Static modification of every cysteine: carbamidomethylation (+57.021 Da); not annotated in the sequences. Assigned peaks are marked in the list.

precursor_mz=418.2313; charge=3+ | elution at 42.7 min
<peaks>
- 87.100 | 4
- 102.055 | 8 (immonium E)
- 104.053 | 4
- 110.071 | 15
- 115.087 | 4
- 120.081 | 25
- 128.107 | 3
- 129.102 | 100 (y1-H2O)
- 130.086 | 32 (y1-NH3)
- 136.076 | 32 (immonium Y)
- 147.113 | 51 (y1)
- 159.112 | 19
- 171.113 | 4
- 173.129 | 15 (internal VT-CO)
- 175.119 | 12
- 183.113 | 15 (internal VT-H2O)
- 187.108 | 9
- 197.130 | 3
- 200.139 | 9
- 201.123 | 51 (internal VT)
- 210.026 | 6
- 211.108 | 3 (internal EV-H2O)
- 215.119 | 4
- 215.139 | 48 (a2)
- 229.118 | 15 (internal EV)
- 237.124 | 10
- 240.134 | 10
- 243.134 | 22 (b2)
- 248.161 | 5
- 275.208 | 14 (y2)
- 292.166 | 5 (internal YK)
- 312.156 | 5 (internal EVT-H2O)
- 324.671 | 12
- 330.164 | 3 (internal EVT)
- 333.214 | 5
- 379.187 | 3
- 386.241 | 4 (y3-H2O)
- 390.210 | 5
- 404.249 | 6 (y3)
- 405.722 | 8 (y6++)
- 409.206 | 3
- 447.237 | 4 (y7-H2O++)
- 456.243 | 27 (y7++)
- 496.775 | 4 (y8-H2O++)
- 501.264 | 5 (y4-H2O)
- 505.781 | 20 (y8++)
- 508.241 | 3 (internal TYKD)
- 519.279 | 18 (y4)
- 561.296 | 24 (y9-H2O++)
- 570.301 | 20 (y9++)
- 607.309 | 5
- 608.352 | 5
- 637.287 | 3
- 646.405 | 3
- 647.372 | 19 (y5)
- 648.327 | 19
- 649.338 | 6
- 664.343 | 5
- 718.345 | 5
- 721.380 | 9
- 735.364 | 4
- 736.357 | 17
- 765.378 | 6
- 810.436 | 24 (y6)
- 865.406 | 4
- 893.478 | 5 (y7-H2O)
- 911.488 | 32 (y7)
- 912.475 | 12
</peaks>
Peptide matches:
* IEVTYKDEKK (99%)
Modified residues: none
Elemental formula: C56H93N13O19
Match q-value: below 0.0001
Protein: Heat shock 70 kDa protein cognate 4 (Hsc70-4, P11147)
Location: 103-112
Protein's organism: Drosophila melanogaster
Observed mass: 1251.672 Da

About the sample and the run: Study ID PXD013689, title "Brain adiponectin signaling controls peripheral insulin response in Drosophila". The sample derives from Drosophila melanogaster. Sample conditions: material: whole larvae lysate; extract: anti-Myc immunoprecipitation. Peptides were produced with trypsin as the protease. Instrument: Q Exactive.